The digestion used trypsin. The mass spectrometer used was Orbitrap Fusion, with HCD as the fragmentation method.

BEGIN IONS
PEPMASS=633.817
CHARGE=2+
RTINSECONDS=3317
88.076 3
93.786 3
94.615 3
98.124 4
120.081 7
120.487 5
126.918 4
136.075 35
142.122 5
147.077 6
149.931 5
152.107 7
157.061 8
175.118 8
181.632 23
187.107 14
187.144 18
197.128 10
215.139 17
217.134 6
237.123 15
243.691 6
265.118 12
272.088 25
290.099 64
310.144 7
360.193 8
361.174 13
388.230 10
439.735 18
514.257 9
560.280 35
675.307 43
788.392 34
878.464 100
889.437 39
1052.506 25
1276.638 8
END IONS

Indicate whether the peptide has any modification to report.
No, there is none to report.

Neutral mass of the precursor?
Mass (neutral) 1265.619 Da, computed as (m/z − 1.00728) × 2.

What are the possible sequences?
LTYTLDGDNVR
Confidence in the match: 0.99

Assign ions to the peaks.
675.307: y6, 889.437: y8, 136.075: immonium Y, 560.280: y5, 788.392: y7, 1052.506: y9, 187.144: a2, 215.139: b2, 237.123: int(TY-CO), 265.118: int(TY), 197.128: b2-H2O, 388.230: y3, 360.193: b3-H2O, 175.118: y1

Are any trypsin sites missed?
Zero.

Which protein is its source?
Adenylyl-sulfate kinase 2, chloroplastic (APK2, O49196), residues 145 to 155.